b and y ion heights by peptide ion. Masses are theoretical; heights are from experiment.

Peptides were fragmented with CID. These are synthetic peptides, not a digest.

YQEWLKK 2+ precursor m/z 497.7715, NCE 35
147.113	4	y1
275.208	21	y2
292.129	29	b2
352.211	1	y5++
388.292	5	y3
416.240	9	y6++
421.172	12	b3
424.719	1	b6++
574.371	24	y4
607.251	5	b4
703.414	100	y5
720.335	15	b5
831.472	11	y6
848.430	4	b6

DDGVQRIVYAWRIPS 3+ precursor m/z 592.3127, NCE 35
203.103	17	y2
231.061	3	b2
288.083	2	b3
316.187	5	y3
329.687	3	y5++
336.159	1	b6++
365.206	4	y6++
387.151	4	b4
392.701	10	b7++
442.235	39	b8++
446.737	18	y7++
472.288	14	y4
496.272	7	y8++
515.210	6	b5
523.767	22	b9++
559.285	40	b10++
630.864	4	y10++
652.325	13	b11++
658.367	45	y5
671.311	3	b6
694.893	15	y11++
729.404	21	y6
730.376	29	b12++
744.428	2	y12++
772.938	13	y13++
784.395	9	b7
786.918	100	b13++
830.452	1	y14++
835.444	2	b14++
883.463	15	b8
892.468	39	y7
991.536	5	y8
1046.526	2	b9
1117.564	2	b10

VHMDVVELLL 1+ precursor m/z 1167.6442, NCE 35
358.270	1	y3
368.175	1	b3
483.202	2	b4
487.313	1	y4
582.270	5	b5
586.381	1	y5
681.339	8	b6
685.449	1	y6
800.476	1	y7
810.381	12	b7
923.466	48	b8
931.517	1	y8
1036.550	100	b9
1068.576	1	y9

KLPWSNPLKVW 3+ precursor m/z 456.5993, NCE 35
170.123	1	b3++
205.097	8	y1
216.634	1	y3++
242.186	15	b2
263.163	6	b4++
273.176	1	y4++
304.166	6	y2
306.679	4	b5++
321.702	100	y5++
339.239	5	b3
363.700	22	b6++
378.724	17	y6++
412.227	8	b7++
422.240	6	y7++
432.261	8	y3
468.769	3	b8++
515.279	8	y8++
525.318	23	b4
532.816	4	b9++
545.345	15	y4
563.806	36	y9++
582.350	25	b10++
612.350	23	b5
620.348	3	y10++
642.397	93	y5
726.393	29	b6
756.440	2	y6
823.446	1	b7
843.472	1	y7
936.530	1	b8
1029.552	1	y8
1064.625	1	b9

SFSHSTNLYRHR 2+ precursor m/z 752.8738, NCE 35
235.108	1	b2
312.178	8	y2
322.140	1	b3
324.143	1	b6++
381.164	1	b7++
459.199	4	b4
468.279	1	y3
480.262	1	y7++
519.238	1	b9++
523.778	2	y8++
546.231	5	b5
592.308	7	y9++
597.289	2	b10++
631.342	3	y4
635.824	6	y10++
647.278	2	b6
665.818	4	b11++
709.358	3	y11++
744.426	100	y5
761.321	2	b7
858.469	2	y6
874.405	3	b8
959.517	3	y7
1037.469	4	b9
1046.549	2	y8
1183.608	1	y9
1193.570	13	b10
1270.640	1	y10
1330.629	30	b11

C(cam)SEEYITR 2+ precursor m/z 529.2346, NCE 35
175.119	10	y1
248.070	29	b2
276.167	49	y2
276.661	49	y4++
341.182	1	y5++
377.113	23	b3
389.251	55	y3
405.703	1	y6++
449.219	1	y7++
506.155	24	b4
552.314	79	y4
669.218	13	b5
681.357	75	y5
782.303	11	b6
810.399	100	y6
883.350	5	b7
897.431	16	y7

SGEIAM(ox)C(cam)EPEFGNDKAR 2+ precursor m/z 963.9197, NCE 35
274.103	1	b3
374.251	12	y3
387.187	2	b4
458.225	2	b5
468.730	1	y8++
489.278	3	y4
517.257	1	y9++
581.778	1	y10++
603.321	2	y5
605.260	3	b6
660.342	20	y6
661.793	7	y11++
765.291	3	b7
807.411	25	y7
827.372	21	y14++
841.345	1	b15++
891.893	6	y15++
894.333	14	b8
920.404	4	y16++
936.453	4	y8
991.386	1	b9
1033.506	100	y9
1120.429	7	b10
1162.549	15	y10
1267.497	5	b11
1322.579	24	y11
1324.518	2	b12
1438.561	1	b13
1469.615	12	y12
1540.652	7	y13
1553.588	5	b14
1653.736	1	y14
1681.683	1	b15
1752.720	4	b16

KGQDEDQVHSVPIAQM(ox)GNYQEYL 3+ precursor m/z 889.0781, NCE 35
279.630	1	b5++
295.165	6	y2
314.182	1	b3
337.143	1	b6++
401.172	1	b7++
424.208	3	y3
429.209	3	b4
519.236	4	b9++
552.266	4	y4
558.252	2	b5
562.752	10	b10++
612.286	43	b11++
673.279	5	b6
715.330	8	y5
717.355	75	b13++
752.873	32	b14++
801.337	4	b7
816.902	32	b15++
829.373	5	y6
900.406	5	b8
918.931	7	b17++
975.952	17	b18++
1033.430	10	y8
1037.465	2	b9
1054.491	2	y18++
1057.484	32	b19++
1121.513	28	b20++
1124.497	1	b10
1161.488	10	y9
1176.526	2	y20++
1186.035	100	b21++
1223.565	6	b11
1232.525	28	y10
1240.555	1	y21++
1267.566	8	b22++
1320.618	1	b12
1345.609	1	y11
1433.702	1	b13
1442.662	16	y12
1504.739	1	b14
1541.730	1	y13
1628.762	1	y14

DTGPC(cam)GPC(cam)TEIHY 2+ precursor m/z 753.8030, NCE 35
217.082	1	b2
274.103	1	b3
319.140	9	y2
371.156	1	b4
432.224	7	y3
460.203	1	y7++
531.187	10	b5
561.267	8	y4
568.729	6	y9++
588.208	11	b6
617.255	95	y10++
645.766	100	y11++
662.314	11	y5
663.266	13	b12++
685.261	1	b7
696.290	12	y12++
822.345	3	y6
845.292	4	b8
919.398	43	y7
946.339	4	b9
976.419	60	y8
1075.382	3	b10
1136.450	6	y9
1188.466	6	b11
1233.503	5	y10
1290.524	4	y11
1325.525	1	b12
1391.572	1	y12

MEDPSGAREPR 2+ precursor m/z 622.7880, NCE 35
175.119	1	y1
261.090	4	b2
272.172	40	y2
343.191	3	y6++
376.117	1	b3
401.214	3	y3
435.233	100	y8++
473.170	6	b4
492.746	13	y9++
557.268	1	y10++
557.315	1	y4
617.224	3	b6
688.261	7	b7
772.406	1	y7
844.362	4	b8
869.459	2	y8
973.404	33	b9
984.486	1	y9
1070.457	3	b10